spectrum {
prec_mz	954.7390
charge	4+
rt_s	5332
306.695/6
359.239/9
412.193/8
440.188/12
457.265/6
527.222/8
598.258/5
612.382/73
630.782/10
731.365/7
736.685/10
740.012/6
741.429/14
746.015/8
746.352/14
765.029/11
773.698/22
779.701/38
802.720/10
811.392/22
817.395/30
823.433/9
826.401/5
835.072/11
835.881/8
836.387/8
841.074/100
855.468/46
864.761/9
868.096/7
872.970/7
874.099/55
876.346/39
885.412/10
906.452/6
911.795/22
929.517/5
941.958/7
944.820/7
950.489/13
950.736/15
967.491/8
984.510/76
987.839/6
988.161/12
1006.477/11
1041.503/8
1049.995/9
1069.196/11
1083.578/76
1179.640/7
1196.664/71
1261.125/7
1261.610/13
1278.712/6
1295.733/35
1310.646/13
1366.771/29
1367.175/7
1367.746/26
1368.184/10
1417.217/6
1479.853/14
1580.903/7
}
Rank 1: GASSHSAYDLRDPNAQVIESHTLAVLVENEPGVLAR
P(correct): 0.99
Formula: C164H263N49O56
Monoisotopic mass: 3814.9238 Da
Precursor mass error: +0.8 ppm
Matched intensity: 79%
Cleavages seen: 21 of 35
Organism: Paracoccus denitrificans
Neutral mass: 3814.927 Da
Labelled peaks:
m/z 359.239: y3
m/z 612.382: y6
m/z 306.695: y6^2
m/z 741.429: y7
m/z 855.468: y8
m/z 984.510: y9
m/z 1083.578: y10
m/z 1196.664: y11
m/z 1295.733: y12
m/z 1366.771: y13
m/z 1479.853: y14
m/z 1580.903: y15
m/z 440.188: b5
m/z 527.222: b6
m/z 598.258: b7
m/z 876.346: b9
m/z 630.782: b12^2
m/z 835.881: b16^2
m/z 885.412: b17^2
m/z 941.958: b18^2
m/z 1006.477: b19^2
m/z 1049.995: b20^2
m/z 746.015: b21^3
m/z 779.701: b22^3
m/z 817.395: b23^3
m/z 841.074: b24^3
m/z 1310.646: b25^2
m/z 874.099: b25^3
m/z 1367.175: b26^2
m/z 911.795: b26^3
m/z 944.820: b27^3
m/z 987.839: b28^3
m/z 967.491: y9-NH3
m/z 1179.640: y11-NH3
m/z 412.193: a5
m/z 950.489: precursor-NH3^4
m/z 746.352: b21^3+i
m/z 836.387: b16^2+i
m/z 950.736: precursor-NH3^4+i

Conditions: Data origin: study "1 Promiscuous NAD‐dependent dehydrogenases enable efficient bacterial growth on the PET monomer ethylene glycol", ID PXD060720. The sample was prepared from Paracoccus denitrificans SD1. Sample details: material: cells. The protease used was trypsin. Spectra were recorded on Orbitrap Exploris 480 using HCD fragmentation.